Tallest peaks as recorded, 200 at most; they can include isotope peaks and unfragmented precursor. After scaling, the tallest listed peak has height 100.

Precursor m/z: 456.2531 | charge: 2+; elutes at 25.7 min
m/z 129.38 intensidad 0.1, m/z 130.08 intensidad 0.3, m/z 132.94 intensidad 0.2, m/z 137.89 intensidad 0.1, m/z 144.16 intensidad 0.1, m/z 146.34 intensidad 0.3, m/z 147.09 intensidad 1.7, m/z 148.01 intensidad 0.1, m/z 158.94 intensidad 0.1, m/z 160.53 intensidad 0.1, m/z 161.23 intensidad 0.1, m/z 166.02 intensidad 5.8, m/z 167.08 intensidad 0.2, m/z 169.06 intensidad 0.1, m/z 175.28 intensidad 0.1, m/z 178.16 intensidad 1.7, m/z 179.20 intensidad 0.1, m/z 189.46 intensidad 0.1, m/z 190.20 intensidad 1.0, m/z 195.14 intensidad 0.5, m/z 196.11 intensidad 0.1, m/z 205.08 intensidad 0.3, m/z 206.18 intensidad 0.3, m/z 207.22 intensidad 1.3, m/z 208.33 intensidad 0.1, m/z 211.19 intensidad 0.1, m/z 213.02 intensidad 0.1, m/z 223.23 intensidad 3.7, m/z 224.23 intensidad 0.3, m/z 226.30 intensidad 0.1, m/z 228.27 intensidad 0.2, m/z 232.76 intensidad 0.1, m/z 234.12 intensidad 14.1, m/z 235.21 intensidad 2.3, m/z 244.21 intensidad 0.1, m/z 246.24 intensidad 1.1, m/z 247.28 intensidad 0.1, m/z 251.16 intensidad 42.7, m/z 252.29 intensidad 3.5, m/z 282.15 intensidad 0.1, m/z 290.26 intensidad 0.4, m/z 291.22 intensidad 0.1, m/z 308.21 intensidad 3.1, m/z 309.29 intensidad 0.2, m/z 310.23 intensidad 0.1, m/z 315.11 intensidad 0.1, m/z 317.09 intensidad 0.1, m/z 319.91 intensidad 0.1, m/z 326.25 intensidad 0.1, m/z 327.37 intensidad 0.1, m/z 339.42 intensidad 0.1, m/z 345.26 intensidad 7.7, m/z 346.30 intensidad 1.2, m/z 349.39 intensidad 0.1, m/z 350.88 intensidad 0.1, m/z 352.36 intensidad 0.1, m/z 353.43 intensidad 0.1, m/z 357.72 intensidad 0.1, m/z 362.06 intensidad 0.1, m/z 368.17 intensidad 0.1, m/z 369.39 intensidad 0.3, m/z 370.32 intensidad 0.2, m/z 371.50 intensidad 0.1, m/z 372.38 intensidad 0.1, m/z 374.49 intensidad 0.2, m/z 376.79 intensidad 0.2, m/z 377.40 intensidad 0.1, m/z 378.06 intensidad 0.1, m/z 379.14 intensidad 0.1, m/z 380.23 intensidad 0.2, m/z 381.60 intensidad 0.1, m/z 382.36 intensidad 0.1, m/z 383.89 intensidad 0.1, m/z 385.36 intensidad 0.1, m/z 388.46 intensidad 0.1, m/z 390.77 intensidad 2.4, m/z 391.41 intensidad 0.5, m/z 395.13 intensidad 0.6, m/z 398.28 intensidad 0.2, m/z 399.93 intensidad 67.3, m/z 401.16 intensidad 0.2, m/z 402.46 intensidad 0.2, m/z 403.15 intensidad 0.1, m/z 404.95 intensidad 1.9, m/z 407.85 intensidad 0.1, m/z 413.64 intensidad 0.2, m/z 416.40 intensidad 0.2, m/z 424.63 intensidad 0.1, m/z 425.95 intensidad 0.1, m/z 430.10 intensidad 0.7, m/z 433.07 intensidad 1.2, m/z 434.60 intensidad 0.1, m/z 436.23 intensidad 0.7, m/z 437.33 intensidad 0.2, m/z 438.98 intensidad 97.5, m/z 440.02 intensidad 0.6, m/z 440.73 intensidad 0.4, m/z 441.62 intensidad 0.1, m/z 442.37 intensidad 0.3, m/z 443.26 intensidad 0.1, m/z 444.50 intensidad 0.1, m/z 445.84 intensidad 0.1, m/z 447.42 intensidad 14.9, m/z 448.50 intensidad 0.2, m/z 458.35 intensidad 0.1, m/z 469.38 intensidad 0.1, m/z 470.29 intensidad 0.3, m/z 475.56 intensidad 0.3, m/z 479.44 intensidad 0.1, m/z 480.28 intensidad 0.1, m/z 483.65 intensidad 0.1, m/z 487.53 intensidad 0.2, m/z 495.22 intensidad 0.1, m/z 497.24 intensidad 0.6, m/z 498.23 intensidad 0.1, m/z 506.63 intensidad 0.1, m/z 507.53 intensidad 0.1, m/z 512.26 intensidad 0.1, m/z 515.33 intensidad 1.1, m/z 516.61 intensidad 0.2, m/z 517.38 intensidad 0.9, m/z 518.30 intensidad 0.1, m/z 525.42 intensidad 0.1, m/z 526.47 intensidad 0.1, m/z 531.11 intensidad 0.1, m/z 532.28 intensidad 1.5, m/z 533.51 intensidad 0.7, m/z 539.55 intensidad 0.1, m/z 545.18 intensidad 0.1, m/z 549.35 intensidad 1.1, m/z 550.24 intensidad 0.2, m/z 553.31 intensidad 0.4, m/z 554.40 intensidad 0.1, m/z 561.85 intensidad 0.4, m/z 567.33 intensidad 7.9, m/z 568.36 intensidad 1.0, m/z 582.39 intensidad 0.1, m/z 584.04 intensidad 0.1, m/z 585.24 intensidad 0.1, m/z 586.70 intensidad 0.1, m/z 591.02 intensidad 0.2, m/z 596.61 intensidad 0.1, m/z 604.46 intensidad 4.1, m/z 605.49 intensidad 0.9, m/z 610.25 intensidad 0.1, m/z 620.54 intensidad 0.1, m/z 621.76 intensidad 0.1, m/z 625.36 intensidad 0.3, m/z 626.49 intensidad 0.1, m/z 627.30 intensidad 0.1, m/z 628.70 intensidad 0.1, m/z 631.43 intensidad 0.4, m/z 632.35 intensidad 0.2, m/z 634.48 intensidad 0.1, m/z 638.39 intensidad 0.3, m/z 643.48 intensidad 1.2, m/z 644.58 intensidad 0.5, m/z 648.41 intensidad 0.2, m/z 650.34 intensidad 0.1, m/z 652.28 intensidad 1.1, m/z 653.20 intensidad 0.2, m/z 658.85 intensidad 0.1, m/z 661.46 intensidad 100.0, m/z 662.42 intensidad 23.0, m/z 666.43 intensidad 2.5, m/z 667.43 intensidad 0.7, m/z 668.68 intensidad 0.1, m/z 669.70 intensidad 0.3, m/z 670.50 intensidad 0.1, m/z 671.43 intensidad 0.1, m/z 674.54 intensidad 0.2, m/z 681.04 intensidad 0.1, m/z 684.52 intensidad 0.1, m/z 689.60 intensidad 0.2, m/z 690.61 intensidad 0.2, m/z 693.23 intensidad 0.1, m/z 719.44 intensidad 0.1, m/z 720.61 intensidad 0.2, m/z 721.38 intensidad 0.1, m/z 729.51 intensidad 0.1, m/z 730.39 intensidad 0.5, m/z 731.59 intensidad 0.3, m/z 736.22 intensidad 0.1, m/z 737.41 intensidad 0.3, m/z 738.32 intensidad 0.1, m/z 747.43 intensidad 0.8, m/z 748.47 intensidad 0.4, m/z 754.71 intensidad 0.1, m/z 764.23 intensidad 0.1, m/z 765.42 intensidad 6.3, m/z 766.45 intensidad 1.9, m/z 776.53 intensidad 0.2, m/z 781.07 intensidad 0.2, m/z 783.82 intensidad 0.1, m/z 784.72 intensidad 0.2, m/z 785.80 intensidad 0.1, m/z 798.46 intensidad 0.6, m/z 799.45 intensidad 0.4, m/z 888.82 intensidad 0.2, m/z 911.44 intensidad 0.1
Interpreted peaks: 661.46 y7 | 399.93 y8^2+ | 251.16 b2 | 662.42 y7 isotope | 447.42 p-H2O^2+ | 234.12 b2-NH3 | 567.33 b6 | 345.26 y3 | 765.42 b8 | 604.46 y6 | 223.23 a2 | 308.21 b3 | 666.43 b7 | 390.77 y8-H2O^2+ | 766.45 b8 isotope | 568.36 b6 isotope | 605.49 y6 isotope | 667.43 b7 isotope
Top candidate: IHGSGDVVK
Confidence in the match: 99%
Elemental formula: C39H66N12O13 | Monoisotopic mass: 910.4872 Da | Precursor mass error: +4.8 ppm | Explained intensity: 66% | Order not fixed by the main ion series: S4-D6

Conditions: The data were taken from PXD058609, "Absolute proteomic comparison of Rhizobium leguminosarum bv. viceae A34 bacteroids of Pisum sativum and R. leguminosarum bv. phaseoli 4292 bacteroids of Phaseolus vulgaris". Sample details: material: root nodule bacteroids. Digestion: trypsin. How were the spectra acquired? On LTQ Orbitrap, using CID. Fragment m/z values are accurate only to about 0.5.